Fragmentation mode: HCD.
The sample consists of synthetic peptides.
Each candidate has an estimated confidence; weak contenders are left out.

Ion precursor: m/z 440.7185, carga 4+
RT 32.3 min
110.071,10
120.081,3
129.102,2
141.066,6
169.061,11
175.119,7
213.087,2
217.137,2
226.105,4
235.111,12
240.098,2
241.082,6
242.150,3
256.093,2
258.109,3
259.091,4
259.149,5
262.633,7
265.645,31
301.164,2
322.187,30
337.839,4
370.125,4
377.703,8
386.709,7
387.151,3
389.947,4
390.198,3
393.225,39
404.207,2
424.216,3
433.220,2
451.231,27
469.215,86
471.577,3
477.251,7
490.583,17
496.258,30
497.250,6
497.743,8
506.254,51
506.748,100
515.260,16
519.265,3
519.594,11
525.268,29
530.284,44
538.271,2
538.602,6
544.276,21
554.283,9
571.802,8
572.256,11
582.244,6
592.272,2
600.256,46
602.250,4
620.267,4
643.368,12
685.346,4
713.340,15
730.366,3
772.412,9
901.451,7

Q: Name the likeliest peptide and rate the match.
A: {"EGSGRMLQEEIHAFR": 0.99}

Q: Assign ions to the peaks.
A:
m/z 110.071: H immonium
m/z 120.081: F immonium
m/z 169.061: b2-H2O
m/z 175.119: y1
m/z 235.111: b5-H2O²⁺
m/z 240.098: internal-QE-H2O
m/z 241.082: internal-EE-H2O
m/z 242.150: internal-LQ
m/z 256.093: b3-H2O
m/z 258.109: internal-QE
m/z 259.091: internal-EE
m/z 265.645: y4²⁺
m/z 301.164: internal-SGR
m/z 322.187: y2
m/z 377.703: y6-H2O²⁺
m/z 386.709: y6²⁺
m/z 387.151: internal-QEE
m/z 393.225: y3
m/z 451.231: y7²⁺
m/z 469.215: b5-H2O
m/z 477.251: y11³⁺
m/z 496.258: y12³⁺
m/z 506.254: y8-H2O²⁺
m/z 506.748: y8-NH3²⁺
m/z 515.260: y8²⁺
m/z 525.268: y13³⁺
m/z 530.284: y4
m/z 544.276: y14³⁺
m/z 571.802: y9²⁺
m/z 600.256: b6-H2O
m/z 643.368: y5
m/z 713.340: b7-H2O
m/z 772.412: y6
m/z 901.451: y7

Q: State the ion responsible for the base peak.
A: What appears at m/z 506.748 is y8-NH3²⁺, namely the last 8 residues (QEEIHAFR), charge 2+ after loss of ammonia.